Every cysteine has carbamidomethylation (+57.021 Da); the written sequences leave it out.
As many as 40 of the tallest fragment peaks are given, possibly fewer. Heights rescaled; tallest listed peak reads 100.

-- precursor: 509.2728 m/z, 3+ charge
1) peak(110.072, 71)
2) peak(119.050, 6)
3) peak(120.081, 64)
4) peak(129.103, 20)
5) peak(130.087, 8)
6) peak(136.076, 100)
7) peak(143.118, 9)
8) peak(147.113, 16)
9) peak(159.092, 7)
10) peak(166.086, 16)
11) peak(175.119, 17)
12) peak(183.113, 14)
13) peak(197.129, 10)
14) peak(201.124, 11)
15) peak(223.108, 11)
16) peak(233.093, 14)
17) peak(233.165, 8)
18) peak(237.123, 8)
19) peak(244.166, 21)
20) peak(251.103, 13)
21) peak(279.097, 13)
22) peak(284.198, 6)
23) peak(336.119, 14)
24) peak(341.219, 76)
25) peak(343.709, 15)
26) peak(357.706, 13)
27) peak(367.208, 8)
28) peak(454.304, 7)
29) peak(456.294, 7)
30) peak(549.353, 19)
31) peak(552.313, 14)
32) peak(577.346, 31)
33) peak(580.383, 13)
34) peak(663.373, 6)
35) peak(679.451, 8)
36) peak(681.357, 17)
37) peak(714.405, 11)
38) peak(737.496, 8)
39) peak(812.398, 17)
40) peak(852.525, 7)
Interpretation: (-17.03)-QVRPIHMETYIR - almost certain, 99%
Modifications: cyclisation to pyroglutamate on the N-terminus | Calculated monoisotopic mass: 1524.7871 Da | Error: +6.2 ppm | Cleavages seen: 6 of 11 | Precursor neutral mass: 1524.797 Da | Stretches of unproven order: Q1-R3, P4-I5, T9-I11
Annotated peaks: immonium H 110.07, immonium Y 136.08, y1 175.12, a2 183.11, b6 2+ 357.71, b3 367.21, a5 549.35, y4 552.31, b5 577.35, y5 681.36, b6 714.41, y6 812.40

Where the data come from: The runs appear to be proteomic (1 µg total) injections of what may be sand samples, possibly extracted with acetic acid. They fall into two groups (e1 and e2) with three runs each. Proteolytic enzyme: trypsin. Precursor fragmentation: HCD.